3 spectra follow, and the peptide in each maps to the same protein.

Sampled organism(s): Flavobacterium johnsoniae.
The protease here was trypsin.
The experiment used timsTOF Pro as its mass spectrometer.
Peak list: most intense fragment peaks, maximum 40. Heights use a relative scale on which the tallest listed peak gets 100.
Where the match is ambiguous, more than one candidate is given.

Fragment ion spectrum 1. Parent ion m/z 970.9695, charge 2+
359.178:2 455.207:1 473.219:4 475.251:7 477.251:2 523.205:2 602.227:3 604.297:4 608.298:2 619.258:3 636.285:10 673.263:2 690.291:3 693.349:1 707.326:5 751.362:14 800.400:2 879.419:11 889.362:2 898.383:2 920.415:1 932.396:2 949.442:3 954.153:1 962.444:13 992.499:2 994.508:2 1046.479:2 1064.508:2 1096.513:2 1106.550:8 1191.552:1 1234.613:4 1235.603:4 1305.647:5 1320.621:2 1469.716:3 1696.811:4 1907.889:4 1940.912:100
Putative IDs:
1. LMNNYAQNLQFEEAQK (high)
Interpreted peaks:
* 359.178 = b3
* 455.207 = b4-18
* 473.219 = b4
* 475.251 = y4
* 604.297 = y5
* 619.258 = b5-17
* 636.285 = b5
* 690.291 = b6-17
* 707.326 = b6
* 751.362 = y6
* 879.419 = y7
* 932.396 = b8-17
* 962.444 = parent-17^2
* 992.499 = y8
* 1106.550 = y9
* 1234.613 = y10
* 1305.647 = y11
* 1320.621 = b11-17
* 1696.811 = y14
* 1940.912 = parent

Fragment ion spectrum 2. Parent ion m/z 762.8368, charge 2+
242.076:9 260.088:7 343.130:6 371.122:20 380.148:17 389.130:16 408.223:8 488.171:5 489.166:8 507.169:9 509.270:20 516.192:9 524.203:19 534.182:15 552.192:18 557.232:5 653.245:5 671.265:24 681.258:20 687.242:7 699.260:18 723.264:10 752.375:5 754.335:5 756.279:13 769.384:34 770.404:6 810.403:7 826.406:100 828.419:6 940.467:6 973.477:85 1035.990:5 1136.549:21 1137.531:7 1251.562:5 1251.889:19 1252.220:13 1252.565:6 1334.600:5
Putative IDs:
1. DGSEYFGPYTNFK (high)
Interpreted peaks:
* 242.076 = b3-18
* 260.088 = b3
* 371.122 = b4-18
* 389.130 = b4
* 408.223 = y3
* 509.270 = y4
* 534.182 = b5-18
* 552.192 = b5
* 671.265 = a6
* 681.258 = b6-18
* 699.260 = b6
* 756.279 = b7
* 769.384 = y6
* 826.406 = y7
* 973.477 = y8
* 1136.549 = y9
* 1334.600 = y11-18

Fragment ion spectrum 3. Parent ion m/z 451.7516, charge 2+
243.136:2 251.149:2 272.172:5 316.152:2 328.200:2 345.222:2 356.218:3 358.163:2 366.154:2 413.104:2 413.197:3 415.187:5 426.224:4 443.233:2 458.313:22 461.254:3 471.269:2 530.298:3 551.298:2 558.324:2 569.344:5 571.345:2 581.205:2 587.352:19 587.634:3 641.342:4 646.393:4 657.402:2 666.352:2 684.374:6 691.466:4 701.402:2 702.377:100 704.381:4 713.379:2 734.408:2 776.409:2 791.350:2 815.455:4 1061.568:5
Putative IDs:
1. SIDELGLR (high)
Interpreted peaks:
* 243.136 = int(EL)
* 316.152 = b3
* 328.200 = y3-17
* 345.222 = y3
* 358.163 = int(IDE)
* 443.233 = parent-17^2
* 458.313 = y4
* 569.344 = y5-18
* 587.352 = y5
* 684.374 = y6-18
* 702.377 = y6
* 815.455 = y7

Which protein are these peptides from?
UvrABC system protein C (uvrC, A5FM03).

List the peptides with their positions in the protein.
DGSEYFGPYTNFK (123-135), LMNNYAQNLQFEEAQK (216-231), SIDELGLR (475-482).

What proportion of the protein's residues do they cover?
6% (37 of 597 residues).